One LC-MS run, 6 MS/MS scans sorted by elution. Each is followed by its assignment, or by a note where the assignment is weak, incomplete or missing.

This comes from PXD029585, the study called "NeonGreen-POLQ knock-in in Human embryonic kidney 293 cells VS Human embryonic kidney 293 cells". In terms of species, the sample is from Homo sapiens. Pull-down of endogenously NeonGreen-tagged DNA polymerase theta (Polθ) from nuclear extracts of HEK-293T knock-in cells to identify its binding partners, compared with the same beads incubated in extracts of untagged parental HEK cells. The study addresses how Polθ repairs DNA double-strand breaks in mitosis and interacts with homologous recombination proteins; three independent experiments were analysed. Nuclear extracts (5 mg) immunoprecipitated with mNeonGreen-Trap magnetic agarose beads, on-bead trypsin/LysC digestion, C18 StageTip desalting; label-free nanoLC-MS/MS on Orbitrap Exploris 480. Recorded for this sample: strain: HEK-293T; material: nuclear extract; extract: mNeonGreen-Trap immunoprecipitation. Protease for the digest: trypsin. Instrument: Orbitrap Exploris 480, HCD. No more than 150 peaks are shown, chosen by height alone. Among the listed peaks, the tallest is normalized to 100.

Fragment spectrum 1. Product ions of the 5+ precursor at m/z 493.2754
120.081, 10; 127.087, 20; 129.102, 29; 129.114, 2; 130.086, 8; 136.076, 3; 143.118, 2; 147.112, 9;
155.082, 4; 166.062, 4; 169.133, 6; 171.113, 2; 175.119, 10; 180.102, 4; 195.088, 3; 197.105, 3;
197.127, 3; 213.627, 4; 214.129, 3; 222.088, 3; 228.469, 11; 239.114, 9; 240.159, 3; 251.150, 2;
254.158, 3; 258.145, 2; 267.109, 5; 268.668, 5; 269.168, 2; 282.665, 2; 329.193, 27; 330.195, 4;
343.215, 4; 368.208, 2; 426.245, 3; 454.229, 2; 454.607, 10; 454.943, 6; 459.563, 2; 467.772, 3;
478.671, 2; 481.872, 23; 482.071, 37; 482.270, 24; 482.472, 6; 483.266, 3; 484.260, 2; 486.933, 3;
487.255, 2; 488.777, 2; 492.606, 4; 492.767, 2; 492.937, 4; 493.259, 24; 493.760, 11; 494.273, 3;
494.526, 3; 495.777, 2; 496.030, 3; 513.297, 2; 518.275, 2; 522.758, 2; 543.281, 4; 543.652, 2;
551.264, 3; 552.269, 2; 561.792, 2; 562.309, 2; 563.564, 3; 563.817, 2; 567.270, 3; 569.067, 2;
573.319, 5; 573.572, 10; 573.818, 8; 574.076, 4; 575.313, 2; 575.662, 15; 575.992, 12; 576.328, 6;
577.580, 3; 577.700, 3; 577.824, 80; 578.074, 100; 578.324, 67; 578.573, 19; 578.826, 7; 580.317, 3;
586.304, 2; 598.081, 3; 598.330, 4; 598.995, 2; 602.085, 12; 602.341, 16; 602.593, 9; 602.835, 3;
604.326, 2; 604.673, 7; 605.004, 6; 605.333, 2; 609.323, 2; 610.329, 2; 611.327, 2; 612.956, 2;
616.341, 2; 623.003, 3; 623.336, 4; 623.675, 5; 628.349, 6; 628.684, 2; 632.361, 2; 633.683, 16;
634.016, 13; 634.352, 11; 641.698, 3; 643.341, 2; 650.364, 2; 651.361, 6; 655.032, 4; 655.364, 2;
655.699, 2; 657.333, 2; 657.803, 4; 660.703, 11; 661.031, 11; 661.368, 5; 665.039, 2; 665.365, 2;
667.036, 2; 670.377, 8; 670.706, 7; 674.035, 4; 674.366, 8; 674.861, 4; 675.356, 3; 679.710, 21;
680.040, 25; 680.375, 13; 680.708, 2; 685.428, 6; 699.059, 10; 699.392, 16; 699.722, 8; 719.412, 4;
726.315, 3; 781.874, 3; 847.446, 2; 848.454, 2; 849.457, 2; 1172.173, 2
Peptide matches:
* GPGRPVSSPHELRRPVSGLGPPGR	90%
Mods: none | Molecular formula: C106H176N38O30 | Backbone bonds with an ion: 12 of 23
Labelled peaks: 127.087 -> a2; 129.114 -> imm R; 155.082 -> b2; 175.119 -> y1; 213.627 -> y4 2+; 214.129 -> y2-H2O; 258.145 -> internal SGL; 282.665 -> b6 2+; 329.193 -> y3; 330.195 -> y3 13C; 368.208 -> b4; 426.245 -> y4; 454.607 -> y13 3+; 454.943 -> y13 3+ 13C; 481.872 -> y23 5+; 482.071 -> y23 5+ 13C; 482.270 -> y23 5+ 13C2; 482.472 -> y23 5+ 13C3; 483.266 -> y5; 575.662 -> y16 3+; 575.992 -> y16 3+ 13C; 576.328 -> y16 3+ 13C2; 604.673 -> y17 3+; 605.004 -> y17 3+ 13C; 605.333 -> y17 3+ 13C2; 616.341 -> precursor 4+; 623.003 -> b18 3+; 623.336 -> b18 3+ 13C; 623.675 -> b18 3+ 13C2; 633.683 -> y18 3+; 634.016 -> y18 3+ 13C; 634.352 -> y18 3+ 13C2; 651.361 -> b7; 660.703 -> b19 3+; 679.710 -> b20 3+; 680.040 -> b20 3+ 13C; 680.375 -> b20 3+ 13C2; 680.708 -> b20 3+ 13C3; 699.059 -> y20 3+; 699.392 -> y20 3+ 13C; 699.722 -> y20 3+ 13C2

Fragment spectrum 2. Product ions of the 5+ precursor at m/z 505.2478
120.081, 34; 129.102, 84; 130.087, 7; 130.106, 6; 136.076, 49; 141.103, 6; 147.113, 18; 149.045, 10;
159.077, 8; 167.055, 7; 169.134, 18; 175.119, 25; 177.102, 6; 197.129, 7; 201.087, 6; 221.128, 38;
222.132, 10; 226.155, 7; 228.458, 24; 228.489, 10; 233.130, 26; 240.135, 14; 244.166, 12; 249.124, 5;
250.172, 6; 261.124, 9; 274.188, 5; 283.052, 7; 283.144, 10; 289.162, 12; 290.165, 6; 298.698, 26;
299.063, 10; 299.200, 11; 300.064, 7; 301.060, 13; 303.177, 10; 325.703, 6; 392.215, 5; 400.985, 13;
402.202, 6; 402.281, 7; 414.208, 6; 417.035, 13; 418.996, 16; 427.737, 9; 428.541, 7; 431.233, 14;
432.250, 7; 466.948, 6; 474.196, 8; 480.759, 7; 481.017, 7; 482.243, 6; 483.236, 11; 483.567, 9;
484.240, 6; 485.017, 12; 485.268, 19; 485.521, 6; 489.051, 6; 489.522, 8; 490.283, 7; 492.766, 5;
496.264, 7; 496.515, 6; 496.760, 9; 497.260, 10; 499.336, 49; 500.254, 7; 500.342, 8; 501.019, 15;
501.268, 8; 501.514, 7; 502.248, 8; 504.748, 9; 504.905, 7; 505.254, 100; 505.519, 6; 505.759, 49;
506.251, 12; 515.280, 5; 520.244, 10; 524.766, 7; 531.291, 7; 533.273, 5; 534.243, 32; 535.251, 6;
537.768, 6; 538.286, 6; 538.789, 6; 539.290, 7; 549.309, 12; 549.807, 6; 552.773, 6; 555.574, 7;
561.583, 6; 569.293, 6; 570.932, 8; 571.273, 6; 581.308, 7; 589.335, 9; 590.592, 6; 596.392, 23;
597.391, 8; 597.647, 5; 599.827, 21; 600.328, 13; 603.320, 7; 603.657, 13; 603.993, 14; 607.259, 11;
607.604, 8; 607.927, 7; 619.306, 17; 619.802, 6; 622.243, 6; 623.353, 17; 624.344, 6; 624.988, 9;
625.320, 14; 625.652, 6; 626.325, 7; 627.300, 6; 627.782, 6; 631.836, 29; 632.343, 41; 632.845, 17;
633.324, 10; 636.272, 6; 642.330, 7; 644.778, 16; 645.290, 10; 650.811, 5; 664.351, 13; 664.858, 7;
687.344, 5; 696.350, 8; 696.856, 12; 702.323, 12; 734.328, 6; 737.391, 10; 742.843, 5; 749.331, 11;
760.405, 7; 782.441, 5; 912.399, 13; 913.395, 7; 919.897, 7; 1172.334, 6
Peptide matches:
* KDAPVDHLGTEHCYDSSAPPKVR	60%
Labelled peaks: 136.076 -> imm Y; 175.119 -> y1; 250.172 -> y4 2+; 274.188 -> y2; 298.698 -> y5 2+; 299.200 -> y5 2+ 13C; 325.703 -> y6-NH3 2+; 402.281 -> y3; 499.336 -> y4; 500.342 -> y4 13C; 596.392 -> y5; 597.391 -> y5 13C; 702.323 -> b13 2+; 919.897 -> b17-NH3 2+

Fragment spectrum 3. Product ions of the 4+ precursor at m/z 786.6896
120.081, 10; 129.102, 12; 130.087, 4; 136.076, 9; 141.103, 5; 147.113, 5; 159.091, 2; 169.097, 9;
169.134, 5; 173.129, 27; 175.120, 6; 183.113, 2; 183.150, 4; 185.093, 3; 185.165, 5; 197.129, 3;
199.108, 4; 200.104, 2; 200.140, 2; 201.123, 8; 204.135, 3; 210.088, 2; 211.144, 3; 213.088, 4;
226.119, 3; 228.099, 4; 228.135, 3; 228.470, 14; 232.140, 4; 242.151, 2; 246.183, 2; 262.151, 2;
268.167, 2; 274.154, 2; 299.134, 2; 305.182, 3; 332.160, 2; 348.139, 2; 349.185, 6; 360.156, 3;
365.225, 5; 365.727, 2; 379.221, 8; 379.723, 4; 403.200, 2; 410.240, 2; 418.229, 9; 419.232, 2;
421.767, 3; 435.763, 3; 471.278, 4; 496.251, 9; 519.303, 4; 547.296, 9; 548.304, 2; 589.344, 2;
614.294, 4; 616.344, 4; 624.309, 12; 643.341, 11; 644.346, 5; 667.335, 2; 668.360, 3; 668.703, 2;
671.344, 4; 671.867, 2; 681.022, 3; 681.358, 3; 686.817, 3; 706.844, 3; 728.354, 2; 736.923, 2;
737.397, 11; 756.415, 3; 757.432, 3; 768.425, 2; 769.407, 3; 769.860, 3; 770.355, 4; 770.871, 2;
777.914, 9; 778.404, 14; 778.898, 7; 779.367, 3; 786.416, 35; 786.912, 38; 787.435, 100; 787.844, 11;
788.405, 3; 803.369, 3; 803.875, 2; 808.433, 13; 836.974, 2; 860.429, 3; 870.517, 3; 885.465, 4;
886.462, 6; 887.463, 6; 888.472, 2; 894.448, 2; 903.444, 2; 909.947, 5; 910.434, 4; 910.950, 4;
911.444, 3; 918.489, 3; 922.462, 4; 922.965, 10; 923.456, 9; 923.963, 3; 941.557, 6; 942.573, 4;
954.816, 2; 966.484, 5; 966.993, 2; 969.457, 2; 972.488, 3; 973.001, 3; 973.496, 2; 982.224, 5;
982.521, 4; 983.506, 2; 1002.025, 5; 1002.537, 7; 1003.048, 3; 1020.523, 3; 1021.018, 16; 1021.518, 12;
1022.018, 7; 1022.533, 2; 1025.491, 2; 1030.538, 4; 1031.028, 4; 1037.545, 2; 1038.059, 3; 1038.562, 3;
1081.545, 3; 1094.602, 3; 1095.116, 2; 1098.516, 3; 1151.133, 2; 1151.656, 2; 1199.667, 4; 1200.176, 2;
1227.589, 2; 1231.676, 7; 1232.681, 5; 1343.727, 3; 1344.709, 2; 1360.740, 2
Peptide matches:
* TVPAVAAHPLIAPAYAQLQPHQLLPQPSSK	90%
Mods: none | Molecular formula: C145H231N39O39 | Backbone bonds with an ion: 9 of 29
Labelled peaks: 129.102 -> y1-H2O; 130.087 -> y1-NH3; 136.076 -> imm Y; 147.113 -> y1; 173.129 -> a2; 183.113 -> b2-H2O; 201.123 -> b2; 418.229 -> y4; 419.232 -> y4 13C; 616.344 -> y11 2+; 643.341 -> y6; 644.346 -> y6 13C; 668.360 -> y18 3+; 671.867 -> y12-NH3 2+; 736.923 -> b15 2+; 756.415 -> y7; 1002.025 -> y18 2+; 1037.545 -> y19 2+; 1231.676 -> y11; 1232.681 -> y11 13C

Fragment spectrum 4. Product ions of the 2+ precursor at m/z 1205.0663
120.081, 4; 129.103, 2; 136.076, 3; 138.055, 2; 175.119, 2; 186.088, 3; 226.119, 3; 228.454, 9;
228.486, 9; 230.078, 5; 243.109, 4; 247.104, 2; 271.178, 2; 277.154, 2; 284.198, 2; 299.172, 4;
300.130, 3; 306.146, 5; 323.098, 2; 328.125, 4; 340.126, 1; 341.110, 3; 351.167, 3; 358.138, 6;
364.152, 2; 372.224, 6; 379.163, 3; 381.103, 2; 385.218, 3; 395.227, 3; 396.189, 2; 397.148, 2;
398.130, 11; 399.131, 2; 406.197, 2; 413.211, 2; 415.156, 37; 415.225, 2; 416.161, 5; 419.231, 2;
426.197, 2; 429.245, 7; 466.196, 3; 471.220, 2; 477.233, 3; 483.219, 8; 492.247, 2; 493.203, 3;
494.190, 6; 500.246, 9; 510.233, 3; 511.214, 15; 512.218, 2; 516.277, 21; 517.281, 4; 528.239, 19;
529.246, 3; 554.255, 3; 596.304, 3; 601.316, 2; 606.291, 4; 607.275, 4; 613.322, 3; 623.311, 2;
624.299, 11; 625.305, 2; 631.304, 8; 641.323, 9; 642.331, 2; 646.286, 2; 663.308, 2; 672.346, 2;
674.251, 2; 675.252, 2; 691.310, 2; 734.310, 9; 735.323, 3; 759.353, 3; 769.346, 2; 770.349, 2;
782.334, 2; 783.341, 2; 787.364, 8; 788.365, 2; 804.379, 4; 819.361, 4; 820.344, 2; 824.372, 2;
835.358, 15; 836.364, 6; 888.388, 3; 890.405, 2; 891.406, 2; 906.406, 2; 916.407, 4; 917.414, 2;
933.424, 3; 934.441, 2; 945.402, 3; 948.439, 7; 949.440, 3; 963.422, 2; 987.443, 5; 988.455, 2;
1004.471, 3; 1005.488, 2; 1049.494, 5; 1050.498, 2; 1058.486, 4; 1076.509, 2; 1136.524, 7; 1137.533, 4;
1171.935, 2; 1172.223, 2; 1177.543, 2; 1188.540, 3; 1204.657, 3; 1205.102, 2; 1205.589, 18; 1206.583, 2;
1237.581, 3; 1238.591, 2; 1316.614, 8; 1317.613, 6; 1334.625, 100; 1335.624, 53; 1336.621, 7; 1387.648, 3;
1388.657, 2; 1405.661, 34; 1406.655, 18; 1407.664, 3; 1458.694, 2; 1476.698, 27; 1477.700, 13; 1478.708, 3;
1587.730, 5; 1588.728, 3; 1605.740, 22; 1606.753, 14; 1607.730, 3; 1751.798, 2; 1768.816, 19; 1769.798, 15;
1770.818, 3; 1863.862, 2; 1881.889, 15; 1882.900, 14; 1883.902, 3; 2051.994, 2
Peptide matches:
* DNQGILYEAAPTSTLTCDSGPQK	98%
Mods: none | Molecular formula: C101H161N27O39S | Backbone bonds with an ion: 19 of 22
Labelled peaks: 129.103 -> y1-H2O; 136.076 -> imm Y; 186.088 -> internal QG; 226.119 -> internal PQ; 230.078 -> b2; 243.109 -> internal NQ; 277.154 -> internal LY; 284.198 -> internal GIL; 299.172 -> internal QGI; 300.130 -> internal NQG; 340.126 -> b3-H2O; 341.110 -> b3-NH3; 358.138 -> b3; 364.152 -> internal YEA; 372.224 -> y3; 397.148 -> b4-H2O; 398.130 -> b4-NH3; 399.131 -> b4-NH3 13C; 406.197 -> internal LYE; 413.211 -> internal NQGI; 415.156 -> b4; 416.161 -> b4 13C; 429.245 -> y4; 477.233 -> internal LYEA; 500.246 -> a5; 510.233 -> b5-H2O; 511.214 -> b5-NH3; 512.218 -> b5-NH3 13C; 516.277 -> y5; 517.281 -> y5 13C; 528.239 -> b5; 529.246 -> b5 13C; 601.316 -> internal PTSTLT; 623.311 -> b6-H2O; 624.299 -> b6-NH3; 625.305 -> b6-NH3 13C; 631.304 -> y6; 641.323 -> b6; 642.331 -> b6 13C; 734.310 -> y7; 787.364 -> b7-NH3; 788.365 -> b7-NH3 13C; 804.379 -> b7; 835.358 -> y8; 836.364 -> y8 13C; 916.407 -> b8-NH3; 917.414 -> b8-NH3 13C; 933.424 -> b8; 948.439 -> y9; 949.440 -> y9 13C; 987.443 -> b9-NH3; 1004.471 -> b9; 1049.494 -> y10; 1050.498 -> y10 13C; 1058.486 -> b10-NH3; 1136.524 -> y11; 1137.533 -> y11 13C; 1237.581 -> y12; 1238.591 -> y12 13C; 1316.614 -> y13-H2O; 1317.613 -> y13-H2O 13C; 1334.625 -> y13; 1335.624 -> y13 13C; 1336.621 -> y13 13C2; 1387.648 -> y14-H2O; 1388.657 -> y14-H2O 13C; 1405.661 -> y14; 1406.655 -> y14 13C; 1407.664 -> y14 13C2; 1458.694 -> y15-H2O; 1476.698 -> y15; 1477.700 -> y15 13C; 1478.708 -> y15 13C2; 1587.730 -> y16-H2O; 1588.728 -> y16-H2O 13C; 1605.740 -> y16; 1606.753 -> y16 13C; 1768.816 -> y17; 1863.862 -> y18-H2O; 1881.889 -> y18; 1882.900 -> y18 13C; 1883.902 -> y18 13C2; 2051.994 -> y20

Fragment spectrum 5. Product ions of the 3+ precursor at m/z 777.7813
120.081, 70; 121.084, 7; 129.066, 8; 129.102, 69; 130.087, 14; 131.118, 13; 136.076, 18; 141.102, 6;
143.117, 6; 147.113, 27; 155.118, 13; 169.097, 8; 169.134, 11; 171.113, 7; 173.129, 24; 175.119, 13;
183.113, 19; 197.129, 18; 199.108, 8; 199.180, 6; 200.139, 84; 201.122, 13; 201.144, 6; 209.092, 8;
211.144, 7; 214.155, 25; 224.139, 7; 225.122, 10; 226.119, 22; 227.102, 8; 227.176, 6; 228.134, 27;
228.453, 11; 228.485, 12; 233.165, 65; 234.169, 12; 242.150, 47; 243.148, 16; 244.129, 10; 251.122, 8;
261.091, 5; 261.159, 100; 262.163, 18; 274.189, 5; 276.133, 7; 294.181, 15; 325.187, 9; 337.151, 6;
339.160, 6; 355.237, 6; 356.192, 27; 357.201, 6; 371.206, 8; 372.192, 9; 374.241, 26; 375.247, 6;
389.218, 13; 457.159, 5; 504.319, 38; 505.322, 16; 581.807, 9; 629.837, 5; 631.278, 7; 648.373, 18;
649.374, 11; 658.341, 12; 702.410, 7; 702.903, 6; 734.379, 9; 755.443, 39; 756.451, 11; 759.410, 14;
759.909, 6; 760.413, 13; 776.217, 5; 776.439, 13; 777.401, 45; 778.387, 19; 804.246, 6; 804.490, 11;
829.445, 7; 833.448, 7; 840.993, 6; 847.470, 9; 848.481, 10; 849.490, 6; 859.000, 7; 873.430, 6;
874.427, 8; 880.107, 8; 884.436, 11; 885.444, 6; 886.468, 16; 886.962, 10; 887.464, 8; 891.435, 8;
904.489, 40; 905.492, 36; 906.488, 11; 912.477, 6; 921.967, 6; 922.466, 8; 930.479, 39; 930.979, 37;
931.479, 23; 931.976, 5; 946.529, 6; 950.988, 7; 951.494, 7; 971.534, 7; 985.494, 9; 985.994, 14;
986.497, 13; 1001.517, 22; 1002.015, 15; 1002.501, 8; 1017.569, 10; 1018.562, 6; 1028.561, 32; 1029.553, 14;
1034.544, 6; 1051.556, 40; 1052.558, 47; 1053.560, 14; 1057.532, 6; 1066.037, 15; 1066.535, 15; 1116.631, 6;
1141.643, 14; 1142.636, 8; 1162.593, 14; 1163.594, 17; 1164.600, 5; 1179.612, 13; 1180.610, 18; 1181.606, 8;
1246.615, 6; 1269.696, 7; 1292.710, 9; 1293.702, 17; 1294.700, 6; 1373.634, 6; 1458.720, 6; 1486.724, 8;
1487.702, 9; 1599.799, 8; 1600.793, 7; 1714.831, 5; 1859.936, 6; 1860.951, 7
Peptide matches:
* QLGLKQPTPVQLGCIPAILEGR	90%
Mods: none | Molecular formula: C104H179N29O29S | Backbone bonds with an ion: 8 of 21
Labelled peaks: 175.119 -> y1; 214.155 -> a2; 224.139 -> b2-H2O; 225.122 -> b2-NH3; 242.150 -> b2; 294.181 -> y5 2+; 755.443 -> y7; 756.451 -> y7 13C; 946.529 -> b9-NH3; 971.534 -> y9; 1028.561 -> y10; 1141.643 -> y11; 1142.636 -> y11 13C; 1269.696 -> y12

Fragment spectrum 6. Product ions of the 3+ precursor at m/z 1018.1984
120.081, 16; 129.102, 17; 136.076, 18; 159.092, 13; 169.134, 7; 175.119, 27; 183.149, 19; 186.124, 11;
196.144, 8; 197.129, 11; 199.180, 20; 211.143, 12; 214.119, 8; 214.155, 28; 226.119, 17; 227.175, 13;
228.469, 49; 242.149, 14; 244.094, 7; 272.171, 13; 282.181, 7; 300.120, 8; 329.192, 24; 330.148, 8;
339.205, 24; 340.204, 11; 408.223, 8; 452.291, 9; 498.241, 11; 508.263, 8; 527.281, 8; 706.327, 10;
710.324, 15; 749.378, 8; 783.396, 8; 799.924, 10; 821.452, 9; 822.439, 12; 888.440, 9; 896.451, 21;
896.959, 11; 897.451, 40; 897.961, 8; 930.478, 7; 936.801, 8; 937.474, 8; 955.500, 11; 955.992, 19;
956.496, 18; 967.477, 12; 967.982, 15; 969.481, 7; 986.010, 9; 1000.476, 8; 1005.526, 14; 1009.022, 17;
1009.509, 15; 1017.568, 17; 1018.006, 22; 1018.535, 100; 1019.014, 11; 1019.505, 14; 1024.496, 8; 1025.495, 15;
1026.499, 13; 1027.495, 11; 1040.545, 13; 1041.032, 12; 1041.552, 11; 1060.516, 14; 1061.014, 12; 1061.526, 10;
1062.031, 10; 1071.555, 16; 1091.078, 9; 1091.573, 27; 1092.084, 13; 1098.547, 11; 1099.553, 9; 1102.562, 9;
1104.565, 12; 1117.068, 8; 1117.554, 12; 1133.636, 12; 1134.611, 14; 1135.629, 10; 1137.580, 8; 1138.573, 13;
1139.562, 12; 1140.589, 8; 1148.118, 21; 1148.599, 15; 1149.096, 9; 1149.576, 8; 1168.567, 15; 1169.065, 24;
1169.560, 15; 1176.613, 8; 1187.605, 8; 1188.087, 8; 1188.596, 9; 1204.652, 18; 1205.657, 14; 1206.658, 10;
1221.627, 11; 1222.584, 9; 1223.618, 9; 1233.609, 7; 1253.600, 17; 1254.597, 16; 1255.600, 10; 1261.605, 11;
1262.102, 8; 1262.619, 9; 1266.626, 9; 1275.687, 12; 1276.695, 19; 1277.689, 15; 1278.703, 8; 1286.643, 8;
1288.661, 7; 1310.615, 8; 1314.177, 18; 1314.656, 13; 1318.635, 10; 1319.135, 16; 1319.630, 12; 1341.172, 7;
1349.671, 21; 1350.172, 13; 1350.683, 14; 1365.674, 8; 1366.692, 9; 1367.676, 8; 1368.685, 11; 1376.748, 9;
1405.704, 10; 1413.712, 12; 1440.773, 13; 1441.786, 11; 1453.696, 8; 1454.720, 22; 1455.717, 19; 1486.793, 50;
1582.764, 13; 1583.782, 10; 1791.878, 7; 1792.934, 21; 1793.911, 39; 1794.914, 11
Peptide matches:
* LLQAGEENQVLELLIHRDGEFQELMK	60%
Labelled peaks: 120.081 -> imm F; 129.102 -> y1-H2O; 199.180 -> a2; 227.175 -> b2; 986.010 -> y16 2+; 1091.078 -> y18-NH3 2+; 1314.177 -> y22 2+; 1341.172 -> y23-NH3 2+; 1349.671 -> y23 2+; 1350.172 -> y23 2+ 13C; 1350.683 -> y23 2+ 13C2; 1413.712 -> y24 2+